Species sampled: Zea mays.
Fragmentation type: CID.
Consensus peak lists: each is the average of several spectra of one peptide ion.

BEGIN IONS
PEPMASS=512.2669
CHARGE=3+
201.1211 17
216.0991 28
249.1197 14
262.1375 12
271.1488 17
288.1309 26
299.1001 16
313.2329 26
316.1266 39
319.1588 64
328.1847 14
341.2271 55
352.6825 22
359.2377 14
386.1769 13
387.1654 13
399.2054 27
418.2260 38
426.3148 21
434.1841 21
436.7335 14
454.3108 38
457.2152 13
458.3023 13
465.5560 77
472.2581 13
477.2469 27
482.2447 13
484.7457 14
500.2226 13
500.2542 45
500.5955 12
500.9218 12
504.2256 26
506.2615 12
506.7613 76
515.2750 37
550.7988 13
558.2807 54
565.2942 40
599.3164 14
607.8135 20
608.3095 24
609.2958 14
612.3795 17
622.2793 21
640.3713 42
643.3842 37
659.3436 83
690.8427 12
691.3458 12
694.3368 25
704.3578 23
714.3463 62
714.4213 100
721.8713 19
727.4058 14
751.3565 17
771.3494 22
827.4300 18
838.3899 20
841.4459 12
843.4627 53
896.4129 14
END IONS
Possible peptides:
1. RALLGESNEFVGDK, 99%
Chemical formula: C66H107N19O23
Calculated mass: 1533.7787 Da
Explained intensity: 24%
Bond coverage: 9 of 13
Assignments:
262.1375: y2
313.2329: a3
319.1588: y3
341.2271: b3
418.2260: y4
426.3148: a4
454.3108: b4
506.2615: p-H2O+++
565.2942: y5
612.3795: a6
640.3713: b6
694.3368: y6
727.4058: b7
841.4459: b8